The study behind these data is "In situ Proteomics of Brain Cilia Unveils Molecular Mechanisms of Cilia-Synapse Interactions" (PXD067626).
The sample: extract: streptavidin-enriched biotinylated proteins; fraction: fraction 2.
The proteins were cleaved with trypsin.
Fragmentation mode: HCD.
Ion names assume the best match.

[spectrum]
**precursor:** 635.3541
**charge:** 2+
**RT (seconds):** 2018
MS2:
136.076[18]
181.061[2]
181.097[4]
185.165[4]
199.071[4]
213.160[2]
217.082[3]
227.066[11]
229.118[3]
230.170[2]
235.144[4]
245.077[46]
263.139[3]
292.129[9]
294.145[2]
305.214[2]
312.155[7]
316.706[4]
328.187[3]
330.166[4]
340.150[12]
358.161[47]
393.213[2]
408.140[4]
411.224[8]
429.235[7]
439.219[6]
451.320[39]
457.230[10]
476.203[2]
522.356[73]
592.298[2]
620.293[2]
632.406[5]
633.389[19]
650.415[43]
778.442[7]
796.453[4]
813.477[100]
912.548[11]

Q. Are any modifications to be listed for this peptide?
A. Yes, specifically a TMTpro tag on K8.

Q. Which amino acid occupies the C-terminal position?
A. That is lysine (K).

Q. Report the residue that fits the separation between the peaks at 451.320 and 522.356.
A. With a residue mass of 71.037, alanine (A) matches the gap of 71.036.

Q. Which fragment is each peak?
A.
- Y immonium, 136.08
- LV-CO internal, 185.17
- LV internal, 213.16
- a2, 217.08
- b2-H2O, 227.07
- DL internal, 229.12
- VY-CO internal, 235.14
- b2, 245.08
- VY internal, 263.14
- YQ internal, 292.13
- intact tag, 305.21
- DLV internal, 328.19
- a3, 330.17
- b3-H2O, 340.15
- b3, 358.16
- a4, 429.24
- b4-H2O, 439.22
- y1, 451.32
- b4, 457.23
- y2, 522.36
- a5, 592.30
- b5, 620.29
- y3-H2O, 632.41
- y3-NH3, 633.39
- y3, 650.42
- y4-NH3, 796.45
- y4, 813.48
- y5, 912.55

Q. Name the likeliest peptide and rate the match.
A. EDLVYQAK[TMTpro]
ID confidence: 99%
Runners-up: none

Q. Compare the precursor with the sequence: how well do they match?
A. Against the calculated m/z of 635.3541, the error is 0.0 ppm.

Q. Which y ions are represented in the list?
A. y1, y2, y3, y4 and y5.

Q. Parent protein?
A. 14-3-3 protein epsilon (Ywhae, P62259), residues 5 to 12.